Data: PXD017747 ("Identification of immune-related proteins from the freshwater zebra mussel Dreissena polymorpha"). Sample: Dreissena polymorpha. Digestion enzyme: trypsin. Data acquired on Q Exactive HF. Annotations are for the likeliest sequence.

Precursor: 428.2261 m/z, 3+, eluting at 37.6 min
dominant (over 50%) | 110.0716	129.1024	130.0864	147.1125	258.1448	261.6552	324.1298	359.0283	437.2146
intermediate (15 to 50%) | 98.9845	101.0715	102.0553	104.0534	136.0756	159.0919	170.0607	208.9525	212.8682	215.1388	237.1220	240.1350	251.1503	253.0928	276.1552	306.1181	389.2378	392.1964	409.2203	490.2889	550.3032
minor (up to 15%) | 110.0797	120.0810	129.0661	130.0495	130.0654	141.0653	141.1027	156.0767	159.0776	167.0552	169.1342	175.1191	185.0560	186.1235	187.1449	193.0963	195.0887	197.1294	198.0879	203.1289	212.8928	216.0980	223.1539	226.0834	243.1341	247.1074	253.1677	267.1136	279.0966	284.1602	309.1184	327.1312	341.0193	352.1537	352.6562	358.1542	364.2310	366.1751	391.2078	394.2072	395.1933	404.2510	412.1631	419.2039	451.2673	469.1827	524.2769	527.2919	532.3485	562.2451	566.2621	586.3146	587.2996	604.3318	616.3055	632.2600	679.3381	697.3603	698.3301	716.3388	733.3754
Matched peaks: y1 +K = 147.1125, y2 +E = 276.1552, y3 +L = 389.2378, y4 +T = 490.2889, y5 +N = 604.3318, y6 +E = 733.3754, b3 +ADH = 324.1298, b4 +L = 437.2146, b5 +I = 550.3032, b6 +E = 679.3381, y1-H2O = 129.1024, y1-NH3 = 130.0864, y2-H2O = 258.1448, y5-H2O = 586.3146, y5-NH3 = 587.2996, y6-NH3 = 716.3388, b3-H2O = 306.1181, b4-H2O = 419.2039, a2 = 159.0776, a4 = 409.2203, int DHL = 366.1751, immonium E = 102.0553, immonium H = 110.0716
Peptide call: ADHLIENTLEK [99%]
Modifications: none | Error: -0.0 ppm | Bonds covered: 8 of 10 | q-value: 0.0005 | Protein's organism: Dreissena polymorpha | Observed mass: 1281.656 Da | Order not fixed by the main ion series: A1-H3